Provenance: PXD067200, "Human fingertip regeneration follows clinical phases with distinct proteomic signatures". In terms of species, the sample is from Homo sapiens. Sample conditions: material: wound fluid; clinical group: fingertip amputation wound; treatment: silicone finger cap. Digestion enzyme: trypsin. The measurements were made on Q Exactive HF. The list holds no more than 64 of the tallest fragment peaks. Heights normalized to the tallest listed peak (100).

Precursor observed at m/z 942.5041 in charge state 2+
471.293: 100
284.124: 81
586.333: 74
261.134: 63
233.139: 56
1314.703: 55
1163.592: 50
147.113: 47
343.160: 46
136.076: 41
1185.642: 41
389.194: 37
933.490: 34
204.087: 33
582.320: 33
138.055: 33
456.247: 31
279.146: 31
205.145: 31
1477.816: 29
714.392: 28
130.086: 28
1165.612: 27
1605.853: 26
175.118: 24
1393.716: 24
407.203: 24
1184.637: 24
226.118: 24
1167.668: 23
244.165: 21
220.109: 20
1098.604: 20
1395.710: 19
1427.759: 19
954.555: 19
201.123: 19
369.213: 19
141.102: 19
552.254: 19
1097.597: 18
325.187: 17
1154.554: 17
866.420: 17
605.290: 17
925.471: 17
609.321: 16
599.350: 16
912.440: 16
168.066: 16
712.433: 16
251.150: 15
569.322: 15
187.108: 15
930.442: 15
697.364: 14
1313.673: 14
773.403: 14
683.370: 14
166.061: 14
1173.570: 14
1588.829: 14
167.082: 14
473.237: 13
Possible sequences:
1) (ac)-VHQYFNVELIQPGAVK (0.65)
Observed mass: 1882.994 Da
Assignments: y1+ (147.113), y5+ (471.293), y6+ (599.350), y7+ (712.433), y9+ (954.555), y11+ (1167.668), y13+ (1477.816), y14+ (1605.853), b2+ (279.146), b3+ (407.203), b7+ (930.442), y1-NH3+ (130.086), y6-NH3+ (582.320), y14-NH3+ (1588.829), b2-H2O+ (261.134), b3-H2O+ (389.194), b4-H2O+ (552.254), b7-H2O+ (912.440), b9-H2O+ (1154.554), b11-H2O+ (1395.710), a2+ (251.150), precursor-H2O++ (933.490), internal-PGA (226.118), internal-PGAV (325.187), internal-NVE (343.160), internal-NVEL (456.247), immonium Y (136.076)